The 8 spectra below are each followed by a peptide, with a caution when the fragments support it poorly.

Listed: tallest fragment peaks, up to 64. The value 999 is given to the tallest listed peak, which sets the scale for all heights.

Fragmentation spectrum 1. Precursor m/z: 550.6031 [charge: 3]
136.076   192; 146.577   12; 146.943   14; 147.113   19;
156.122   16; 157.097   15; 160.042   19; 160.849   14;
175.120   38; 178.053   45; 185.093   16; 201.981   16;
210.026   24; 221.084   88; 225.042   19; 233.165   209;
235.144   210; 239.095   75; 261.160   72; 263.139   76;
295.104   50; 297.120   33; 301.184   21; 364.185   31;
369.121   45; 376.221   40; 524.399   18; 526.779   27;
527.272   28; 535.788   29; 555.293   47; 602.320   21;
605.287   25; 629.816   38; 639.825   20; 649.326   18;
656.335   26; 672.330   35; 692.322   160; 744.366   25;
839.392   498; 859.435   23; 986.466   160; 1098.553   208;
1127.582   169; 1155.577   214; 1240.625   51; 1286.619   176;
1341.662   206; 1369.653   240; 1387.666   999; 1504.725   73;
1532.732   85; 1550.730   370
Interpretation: VYTMGPPREELS(fo)SR
Confidence in the match: 10%
Alternative assignments: VYTMGPPREELSS(fo)R (confidence 10%); VYT(fo)MGPPREELSSR (confidence 10%)
The fragments leave the site open.
Fragment assignments, taking the likeliest candidate:
136.076   192 (imm(Y)); 146.577   12 (n/a); 146.943   14 (n/a); 147.113   19 (n/a);
156.122   16 (n/a); 157.097   15 (n/a); 160.042   19 (n/a); 160.849   14 (n/a);
175.120   38 (y1); 178.053   45 (n/a); 185.093   16 (n/a); 201.981   16 (n/a);
210.026   24 (n/a); 221.084   88 (n/a); 225.042   19 (n/a); 233.165   209 (n/a);
235.144   210 (a2); 239.095   75 (n/a); 261.160   72 (n/a); 263.139   76 (b2);
295.104   50 (n/a); 297.120   33 (n/a); 301.184   21 (n/a); 364.185   31 (b3);
369.121   45 (n/a); 376.221   40 (n/a); 524.399   18 (n/a); 526.779   27 (n/a);
527.272   28 (n/a); 535.788   29 (n/a); 555.293   47 (n/a); 602.320   21 (n/a);
605.287   25 (n/a); 629.816   38 (n/a); 639.825   20 (n/a); 649.326   18 (n/a);
656.335   26 (n/a); 672.330   35 (n/a); 692.322   160 (n/a); 744.366   25 (n/a);
839.392   498 (n/a); 859.435   23 (n/a); 986.466   160 (n/a); 1098.553   208 (y9);
1127.582   169 (n/a); 1155.577   214 (y10); 1240.625   51 (n/a); 1286.619   176 (y11);
1341.662   206 (n/a); 1369.653   240 (y12-H2O); 1387.666   999 (y12); 1504.725   73 (n/a);
1532.732   85 (y13-H2O); 1550.730   370 (y13)

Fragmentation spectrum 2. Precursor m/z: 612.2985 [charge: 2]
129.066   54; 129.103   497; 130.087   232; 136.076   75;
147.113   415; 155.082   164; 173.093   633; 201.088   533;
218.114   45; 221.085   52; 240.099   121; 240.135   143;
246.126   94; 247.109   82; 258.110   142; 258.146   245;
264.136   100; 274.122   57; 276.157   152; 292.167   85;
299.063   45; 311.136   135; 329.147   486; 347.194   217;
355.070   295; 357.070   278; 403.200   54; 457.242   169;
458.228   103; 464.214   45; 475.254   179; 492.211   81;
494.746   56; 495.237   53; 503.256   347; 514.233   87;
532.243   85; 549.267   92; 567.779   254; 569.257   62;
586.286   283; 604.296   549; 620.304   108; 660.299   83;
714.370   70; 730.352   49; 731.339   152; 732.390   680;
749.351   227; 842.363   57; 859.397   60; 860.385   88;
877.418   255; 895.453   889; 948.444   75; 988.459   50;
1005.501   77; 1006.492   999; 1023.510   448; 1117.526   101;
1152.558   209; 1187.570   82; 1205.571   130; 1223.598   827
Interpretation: AEQYKEQAEK
Confidence in the match: 99%
Alternative assignments: nothing close
Fragment assignments:
129.066   54 (n/a); 129.103   497 (y1-H2O); 130.087   232 (y1-NH3); 136.076   75 (imm(Y));
147.113   415 (y1); 155.082   164 (n/a); 173.093   633 (a2); 201.088   533 (b2);
218.114   45 (n/a); 221.085   52 (n/a); 240.099   121 (internal-EQ-H2O); 240.135   143 (n/a);
246.126   94 (n/a); 247.109   82 (n/a); 258.110   142 (internal-EQ); 258.146   245 (y2-H2O);
264.136   100 (n/a); 274.122   57 (n/a); 276.157   152 (y2); 292.167   85 (internal-YK);
299.063   45 (n/a); 311.136   135 (b3-H2O); 329.147   486 (b3); 347.194   217 (y3);
355.070   295 (n/a); 357.070   278 (n/a); 403.200   54 (n/a); 457.242   169 (y4-H2O);
458.228   103 (y4-NH3); 464.214   45 (a4); 475.254   179 (y4); 492.211   81 (b4);
494.746   56 (n/a); 495.237   53 (n/a); 503.256   347 (y8-H2O^2); 514.233   87 (n/a);
532.243   85 (n/a); 549.267   92 (internal-EQYK); 567.779   254 (y9-H2O^2); 569.257   62 (n/a);
586.286   283 (y5-H2O); 604.296   549 (y5); 620.304   108 (b5); 660.299   83 (n/a);
714.370   70 (n/a); 730.352   49 (n/a); 731.339   152 (b6-H2O); 732.390   680 (y6);
749.351   227 (b6); 842.363   57 (n/a); 859.397   60 (b7-H2O); 860.385   88 (b7-NH3);
877.418   255 (n/a); 895.453   889 (y7); 948.444   75 (b8); 988.459   50 (n/a);
1005.501   77 (y8-H2O); 1006.492   999 (y8-NH3); 1023.510   448 (y8); 1117.526   101 (n/a);
1152.558   209 (y9); 1187.570   82 (n/a); 1205.571   130 (n/a); 1223.598   827 (p)

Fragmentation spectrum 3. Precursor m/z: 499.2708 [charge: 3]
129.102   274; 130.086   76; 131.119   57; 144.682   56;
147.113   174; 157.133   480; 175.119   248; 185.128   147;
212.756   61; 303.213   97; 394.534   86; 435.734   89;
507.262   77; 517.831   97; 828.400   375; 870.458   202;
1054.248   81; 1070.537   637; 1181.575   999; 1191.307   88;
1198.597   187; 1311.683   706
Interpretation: ALLQGK(cam)GDSEHKR
Confidence in the match: 70%
Alternative assignments: nothing close
Fragment assignments:
129.102   274 (n/a); 130.086   76 (n/a); 131.119   57 (n/a); 144.682   56 (n/a);
147.113   174 (n/a); 157.133   480 (a2); 175.119   248 (y1); 185.128   147 (b2);
212.756   61 (n/a); 303.213   97 (y2); 394.534   86 (n/a); 435.734   89 (n/a);
507.262   77 (y8^2); 517.831   97 (n/a); 828.400   375 (y7); 870.458   202 (n/a);
1054.248   81 (n/a); 1070.537   637 (y9); 1181.575   999 (y10-NH3); 1191.307   88 (n/a);
1198.597   187 (y10); 1311.683   706 (y11)

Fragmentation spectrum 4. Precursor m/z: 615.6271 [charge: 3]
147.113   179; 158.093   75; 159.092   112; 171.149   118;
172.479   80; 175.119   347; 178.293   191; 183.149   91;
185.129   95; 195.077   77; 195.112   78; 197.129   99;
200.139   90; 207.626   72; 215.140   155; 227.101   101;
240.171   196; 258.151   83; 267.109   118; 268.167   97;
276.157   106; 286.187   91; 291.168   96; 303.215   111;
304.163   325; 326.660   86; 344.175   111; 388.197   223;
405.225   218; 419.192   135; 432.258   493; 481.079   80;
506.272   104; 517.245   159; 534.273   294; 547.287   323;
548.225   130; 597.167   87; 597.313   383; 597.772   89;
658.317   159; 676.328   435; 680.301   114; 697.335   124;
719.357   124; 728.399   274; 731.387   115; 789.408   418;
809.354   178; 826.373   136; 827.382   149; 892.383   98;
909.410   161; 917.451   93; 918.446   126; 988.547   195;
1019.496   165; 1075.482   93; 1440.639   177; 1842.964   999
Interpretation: (+26)-QLHEYETELEDERK
Confidence in the match: 85%
Alternative assignments: nothing close
Fragment assignments:
147.113   179 (y1); 158.093   75 (n/a); 159.092   112 (n/a); 171.149   118 (n/a);
172.479   80 (n/a); 175.119   347 (n/a); 178.293   191 (n/a); 183.149   91 (n/a);
185.129   95 (n/a); 195.077   77 (n/a); 195.112   78 (n/a); 197.129   99 (n/a);
200.139   90 (n/a); 207.626   72 (y3-H2O^2); 215.140   155 (n/a); 227.101   101 (n/a);
240.171   196 (a2); 258.151   83 (n/a); 267.109   118 (internal-HE); 268.167   97 (b2);
276.157   106 (n/a); 286.187   91 (y2-NH3); 291.168   96 (n/a); 303.215   111 (y2);
304.163   325 (n/a); 326.660   86 (n/a); 344.175   111 (n/a); 388.197   223 (b3-NH3);
405.225   218 (b3); 419.192   135 (n/a); 432.258   493 (y3); 481.079   80 (n/a);
506.272   104 (a4); 517.245   159 (b4-NH3); 534.273   294 (b4); 547.287   323 (y4);
548.225   130 (n/a); 597.167   87 (n/a); 597.313   383 (n/a); 597.772   89 (n/a);
658.317   159 (y5-H2O); 676.328   435 (y5); 680.301   114 (b5-NH3); 697.335   124 (b5);
719.357   124 (n/a); 728.399   274 (n/a); 731.387   115 (n/a); 789.408   418 (y6);
809.354   178 (b6-NH3); 826.373   136 (b6); 827.382   149 (n/a); 892.383   98 (n/a);
909.410   161 (b7-H2O); 917.451   93 (n/a); 918.446   126 (y7); 988.547   195 (n/a);
1019.496   165 (y8); 1075.482   93 (n/a); 1440.639   177 (y11); 1842.964   999 (n/a)

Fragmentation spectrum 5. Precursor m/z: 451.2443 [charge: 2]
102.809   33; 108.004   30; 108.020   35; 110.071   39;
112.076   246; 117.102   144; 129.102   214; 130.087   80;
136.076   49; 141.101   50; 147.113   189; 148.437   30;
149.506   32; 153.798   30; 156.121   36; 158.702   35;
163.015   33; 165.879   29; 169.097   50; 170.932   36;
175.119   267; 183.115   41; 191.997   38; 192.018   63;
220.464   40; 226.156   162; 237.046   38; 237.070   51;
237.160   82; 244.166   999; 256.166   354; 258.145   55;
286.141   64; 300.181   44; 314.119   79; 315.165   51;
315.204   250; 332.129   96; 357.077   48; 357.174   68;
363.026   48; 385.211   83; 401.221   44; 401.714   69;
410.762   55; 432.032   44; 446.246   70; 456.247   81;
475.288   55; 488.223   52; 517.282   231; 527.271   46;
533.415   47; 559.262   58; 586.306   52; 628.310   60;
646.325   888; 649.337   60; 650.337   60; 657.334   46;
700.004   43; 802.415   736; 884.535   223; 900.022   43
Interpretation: VK(fo)EAMAPK
Confidence in the match: 90%
Alternative assignments: nothing close
Fragment assignments:
102.809   33 (n/a); 108.004   30 (n/a); 108.020   35 (n/a); 110.071   39 (n/a);
112.076   246 (n/a); 117.102   144 (n/a); 129.102   214 (y1-H2O); 130.087   80 (y1-NH3);
136.076   49 (n/a); 141.101   50 (internal-AP-CO); 147.113   189 (y1); 148.437   30 (n/a);
149.506   32 (n/a); 153.798   30 (n/a); 156.121   36 (n/a); 158.702   35 (n/a);
163.015   33 (n/a); 165.879   29 (n/a); 169.097   50 (internal-AP); 170.932   36 (n/a);
175.119   267 (n/a); 183.115   41 (n/a); 191.997   38 (n/a); 192.018   63 (n/a);
220.464   40 (n/a); 226.156   162 (y2-H2O); 237.046   38 (n/a); 237.070   51 (n/a);
237.160   82 (n/a); 244.166   999 (y2); 256.166   354 (b2); 258.145   55 (internal-K(fo)E-CO);
286.141   64 (internal-K(fo)E); 300.181   44 (n/a); 314.119   79 (internal-EAM-H2O); 315.165   51 (n/a);
315.204   250 (y3); 332.129   96 (internal-EAM); 357.077   48 (n/a); 357.174   68 (n/a);
363.026   48 (n/a); 385.211   83 (b3); 401.221   44 (n/a); 401.714   69 (y7^2);
410.762   55 (n/a); 432.032   44 (n/a); 446.246   70 (y4); 456.247   81 (b4);
475.288   55 (n/a); 488.223   52 (n/a); 517.282   231 (y5); 527.271   46 (n/a);
533.415   47 (n/a); 559.262   58 (n/a); 586.306   52 (n/a); 628.310   60 (y6-H2O);
646.325   888 (y6); 649.337   60 (n/a); 650.337   60 (n/a); 657.334   46 (n/a);
700.004   43 (n/a); 802.415   736 (y7); 884.535   223 (n/a); 900.022   43 (n/a)

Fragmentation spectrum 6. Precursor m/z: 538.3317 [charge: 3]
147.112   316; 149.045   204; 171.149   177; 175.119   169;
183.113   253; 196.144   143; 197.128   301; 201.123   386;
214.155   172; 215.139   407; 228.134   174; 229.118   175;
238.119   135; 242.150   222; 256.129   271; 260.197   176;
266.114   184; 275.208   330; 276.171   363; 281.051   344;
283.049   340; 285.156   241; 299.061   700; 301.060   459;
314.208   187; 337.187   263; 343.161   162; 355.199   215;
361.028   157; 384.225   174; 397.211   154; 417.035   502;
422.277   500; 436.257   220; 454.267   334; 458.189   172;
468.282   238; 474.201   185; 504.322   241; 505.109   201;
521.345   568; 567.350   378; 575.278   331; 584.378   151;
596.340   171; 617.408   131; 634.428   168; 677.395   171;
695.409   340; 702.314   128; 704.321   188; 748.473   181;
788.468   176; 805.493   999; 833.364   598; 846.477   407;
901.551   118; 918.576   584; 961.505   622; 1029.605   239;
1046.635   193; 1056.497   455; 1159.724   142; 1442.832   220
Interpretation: VVS(-h2o)SVLQLGNIVFKK
Confidence in the match: 45%
Alternative assignments: VVSS(-h2o)VLQLGNIVFKK (confidence 45%)
The fragments leave the site open.
Fragment assignments, taking the likeliest candidate:
147.112   316 (y1); 149.045   204 (n/a); 171.149   177 (a2); 175.119   169 (n/a);
183.113   253 (n/a); 196.144   143 (n/a); 197.128   301 (n/a); 201.123   386 (n/a);
214.155   172 (n/a); 215.139   407 (n/a); 228.134   174 (n/a); 229.118   175 (n/a);
238.119   135 (internal-VS(-h2o)S-H2O); 242.150   222 (n/a); 256.129   271 (internal-VS(-h2o)S); 260.197   176 (n/a);
266.114   184 (n/a); 275.208   330 (y2); 276.171   363 (n/a); 281.051   344 (n/a);
283.049   340 (n/a); 285.156   241 (internal-LGN); 299.061   700 (n/a); 301.060   459 (n/a);
314.208   187 (n/a); 337.187   263 (b4-H2O); 343.161   162 (n/a); 355.199   215 (b4);
361.028   157 (n/a); 384.225   174 (internal-GNIV); 397.211   154 (n/a); 417.035   502 (n/a);
422.277   500 (y3); 436.257   220 (b5-H2O); 454.267   334 (b5); 458.189   172 (n/a);
468.282   238 (n/a); 474.201   185 (n/a); 504.322   241 (y4-NH3); 505.109   201 (n/a);
521.345   568 (y4); 567.350   378 (b6); 575.278   331 (n/a); 584.378   151 (n/a);
596.340   171 (n/a); 617.408   131 (y5-NH3); 634.428   168 (y5); 677.395   171 (b7-H2O);
695.409   340 (b7); 702.314   128 (n/a); 704.321   188 (n/a); 748.473   181 (y6);
788.468   176 (y7-NH3); 805.493   999 (y7); 833.364   598 (n/a); 846.477   407 (n/a);
901.551   118 (y8-NH3); 918.576   584 (y8); 961.505   622 (n/a); 1029.605   239 (y9-NH3);
1046.635   193 (y9); 1056.497   455 (n/a); 1159.724   142 (y10); 1442.832   220 (n/a)

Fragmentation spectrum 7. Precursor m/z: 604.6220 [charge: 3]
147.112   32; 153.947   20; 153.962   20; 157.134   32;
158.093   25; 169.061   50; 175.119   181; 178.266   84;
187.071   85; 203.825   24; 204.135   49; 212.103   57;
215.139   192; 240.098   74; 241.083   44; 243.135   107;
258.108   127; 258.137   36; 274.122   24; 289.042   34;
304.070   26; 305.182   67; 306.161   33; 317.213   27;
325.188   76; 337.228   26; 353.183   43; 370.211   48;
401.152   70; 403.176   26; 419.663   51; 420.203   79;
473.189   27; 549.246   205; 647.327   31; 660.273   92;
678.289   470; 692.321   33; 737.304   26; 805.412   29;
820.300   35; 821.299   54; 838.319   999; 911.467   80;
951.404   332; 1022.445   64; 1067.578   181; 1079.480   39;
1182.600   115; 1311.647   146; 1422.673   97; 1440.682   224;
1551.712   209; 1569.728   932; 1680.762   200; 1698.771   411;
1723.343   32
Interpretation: LEEEEDRGQQLQAE(-h2o)R
Confidence in the match: 75%
Alternative assignments: nothing close
Fragment assignments:
147.112   32 (n/a); 153.947   20 (n/a); 153.962   20 (n/a); 157.134   32 (n/a);
158.093   25 (y1-NH3); 169.061   50 (n/a); 175.119   181 (y1); 178.266   84 (n/a);
187.071   85 (n/a); 203.825   24 (n/a); 204.135   49 (n/a); 212.103   57 (n/a);
215.139   192 (a2); 240.098   74 (n/a); 241.083   44 (n/a); 243.135   107 (b2);
258.108   127 (n/a); 258.137   36 (n/a); 274.122   24 (n/a); 289.042   34 (n/a);
304.070   26 (n/a); 305.182   67 (n/a); 306.161   33 (n/a); 317.213   27 (n/a);
325.188   76 (n/a); 337.228   26 (n/a); 353.183   43 (n/a); 370.211   48 (internal-QQL);
401.152   70 (n/a); 403.176   26 (n/a); 419.663   51 (n/a); 420.203   79 (n/a);
473.189   27 (n/a); 549.246   205 (n/a); 647.327   31 (y11-H2O^2); 660.273   92 (n/a);
678.289   470 (n/a); 692.321   33 (n/a); 737.304   26 (n/a); 805.412   29 (n/a);
820.300   35 (n/a); 821.299   54 (n/a); 838.319   999 (n/a); 911.467   80 (y8);
951.404   332 (n/a); 1022.445   64 (n/a); 1067.578   181 (y9); 1079.480   39 (n/a);
1182.600   115 (y10); 1311.647   146 (y11); 1422.673   97 (y12-H2O); 1440.682   224 (y12);
1551.712   209 (y13-H2O); 1569.728   932 (y13); 1680.762   200 (y14-H2O); 1698.771   411 (y14);
1723.343   32 (n/a)

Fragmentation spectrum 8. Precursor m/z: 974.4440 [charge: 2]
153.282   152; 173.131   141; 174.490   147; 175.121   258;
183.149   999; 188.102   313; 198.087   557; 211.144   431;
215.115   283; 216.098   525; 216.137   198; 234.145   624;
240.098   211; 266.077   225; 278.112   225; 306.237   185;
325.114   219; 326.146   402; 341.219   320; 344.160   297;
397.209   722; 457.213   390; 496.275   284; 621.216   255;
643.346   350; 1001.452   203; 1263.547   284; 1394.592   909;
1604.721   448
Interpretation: NTQPIMDT(-h2o)DGSYFVYSK
Confidence in the match: 25%
Alternative assignments: NTQPIMDTDGS(-h2o)YFVYSK (confidence 20%); NTQPIMDTD(-h2o)GSYFVYSK (confidence 20%); NTQPIMD(-h2o)TDGSYFVYSK (confidence 20%)
The fragments leave the site open.
Fragment assignments, taking the likeliest candidate:
153.282   152 (n/a); 173.131   141 (n/a); 174.490   147 (n/a); 175.121   258 (n/a);
183.149   999 (internal-PI-CO); 188.102   313 (a2); 198.087   557 (b2-H2O); 211.144   431 (internal-PI);
215.115   283 (n/a); 216.098   525 (b2); 216.137   198 (y2-H2O); 234.145   624 (y2);
240.098   211 (n/a); 266.077   225 (n/a); 278.112   225 (n/a); 306.237   185 (n/a);
325.114   219 (n/a); 326.146   402 (b3-H2O); 341.219   320 (n/a); 344.160   297 (b3);
397.209   722 (y3); 457.213   390 (internal-PIMD); 496.275   284 (y4); 621.216   255 (n/a);
643.346   350 (y5); 1001.452   203 (n/a); 1263.547   284 (y11); 1394.592   909 (y12);
1604.721   448 (y14)

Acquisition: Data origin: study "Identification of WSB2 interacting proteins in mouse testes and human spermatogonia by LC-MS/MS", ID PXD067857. The study covers Homo sapiens and Mus musculus. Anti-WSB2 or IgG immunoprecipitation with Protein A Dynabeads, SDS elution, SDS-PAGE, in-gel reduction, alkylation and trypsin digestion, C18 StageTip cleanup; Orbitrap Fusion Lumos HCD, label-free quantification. enzyme=trypsin. Measurements were performed with Orbitrap Fusion Lumos as the instrument. Fragments with a clear isotope pattern were recalculated as singly charged ions.